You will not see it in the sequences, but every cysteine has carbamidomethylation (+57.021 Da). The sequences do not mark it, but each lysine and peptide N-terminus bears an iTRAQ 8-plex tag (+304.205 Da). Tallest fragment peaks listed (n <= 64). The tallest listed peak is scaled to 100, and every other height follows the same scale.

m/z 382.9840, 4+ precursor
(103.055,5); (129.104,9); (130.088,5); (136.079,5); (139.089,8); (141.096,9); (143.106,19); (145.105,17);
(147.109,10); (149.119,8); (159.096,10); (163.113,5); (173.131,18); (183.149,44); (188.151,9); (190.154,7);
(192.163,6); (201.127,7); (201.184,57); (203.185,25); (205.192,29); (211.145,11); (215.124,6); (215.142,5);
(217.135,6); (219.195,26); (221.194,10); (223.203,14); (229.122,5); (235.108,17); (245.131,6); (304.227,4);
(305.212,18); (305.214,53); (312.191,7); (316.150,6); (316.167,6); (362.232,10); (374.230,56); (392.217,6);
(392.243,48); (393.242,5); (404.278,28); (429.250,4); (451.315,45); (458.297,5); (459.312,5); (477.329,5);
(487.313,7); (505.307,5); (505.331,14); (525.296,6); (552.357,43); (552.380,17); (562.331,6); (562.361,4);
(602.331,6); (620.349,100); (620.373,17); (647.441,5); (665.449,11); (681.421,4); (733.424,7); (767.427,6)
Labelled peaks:
y(1)+ 451.315
y(2)+ 552.357
y(3)+ 665.449
b(1)+ 392.243
b(2)+ 505.331
b(3)+ 620.349
b(4)+ 767.427
y(3)-H2O+ 647.441
b(2)-H2O+ 487.313
a(2)+ 477.329
int(PLT) 312.191
intact tag 305.212
Best match: SIDFPLTK
Est. probability: 0.99
PTMs: only the fixed ones; Formula: C57[13C]14H117N15[15N]2O19; Share of listed intensity explained: 31%; Bond coverage: 7 of 7; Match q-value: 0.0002; Source protein: CAAX prenyl protease (ZMPSTE24, A0ABI8AC98); Precursor neutral mass: 1527.907 Da

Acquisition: The sample analysed here came from Felis catus. Conditions of this sample: time: 7 days post-infection. Digest: trypsin. What were the spectra measured on? TripleTOF 5600.